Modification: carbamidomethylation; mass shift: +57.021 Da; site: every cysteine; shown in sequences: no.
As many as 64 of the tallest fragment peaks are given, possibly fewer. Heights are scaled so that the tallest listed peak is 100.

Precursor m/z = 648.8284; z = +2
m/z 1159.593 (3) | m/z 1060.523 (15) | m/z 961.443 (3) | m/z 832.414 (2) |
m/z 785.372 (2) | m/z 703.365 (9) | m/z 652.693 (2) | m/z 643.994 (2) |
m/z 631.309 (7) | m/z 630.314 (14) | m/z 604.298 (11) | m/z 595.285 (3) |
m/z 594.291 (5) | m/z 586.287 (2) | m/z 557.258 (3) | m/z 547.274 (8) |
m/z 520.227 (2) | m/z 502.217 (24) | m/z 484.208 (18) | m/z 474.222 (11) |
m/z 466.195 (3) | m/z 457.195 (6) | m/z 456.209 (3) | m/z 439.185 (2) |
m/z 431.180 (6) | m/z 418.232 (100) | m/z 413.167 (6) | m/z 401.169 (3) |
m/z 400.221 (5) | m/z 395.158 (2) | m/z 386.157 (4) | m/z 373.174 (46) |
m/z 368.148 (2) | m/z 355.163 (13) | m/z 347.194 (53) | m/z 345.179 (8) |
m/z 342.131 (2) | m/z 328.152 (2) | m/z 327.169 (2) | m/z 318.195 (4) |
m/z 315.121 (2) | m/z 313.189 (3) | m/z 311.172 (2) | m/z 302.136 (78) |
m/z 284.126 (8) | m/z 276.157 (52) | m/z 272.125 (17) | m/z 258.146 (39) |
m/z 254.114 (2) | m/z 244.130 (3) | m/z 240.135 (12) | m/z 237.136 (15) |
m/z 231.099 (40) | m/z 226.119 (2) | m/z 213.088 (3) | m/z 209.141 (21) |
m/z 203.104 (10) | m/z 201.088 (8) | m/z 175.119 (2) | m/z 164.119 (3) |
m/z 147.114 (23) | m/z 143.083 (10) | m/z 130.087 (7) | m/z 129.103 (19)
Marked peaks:
y1	147.114
y2	276.157
y6	703.365
y7	832.414
y8	961.443
y9	1060.523
y10	1159.593
b2	237.136
b5	594.291
y1-18	129.103
y1-17	130.087
y2-18	258.146
y3-18	373.174
b3-18	318.195
a2	209.141
internal PSK	313.189
internal PSKDE	557.258
Leading candidate: HVVEEPSKDEK 99%
Mods: none
Chemical formula: C55H89N15O21
Calculated monoisotopic mass: 1295.6357 Da
Mass error: +5.0 ppm
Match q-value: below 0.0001
Observed mass: 1295.642 Da

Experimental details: Sample species: Arabidopsis thaliana. Sample details: strain: Col-0; genotype: wild type; material: seedlings (cotyledons); treatment: lincomycin; time: 6 days after sowing; extract: soluble protein fraction. Peptides were generated by digestion with trypsin. The mass spectrometer was Q Exactive.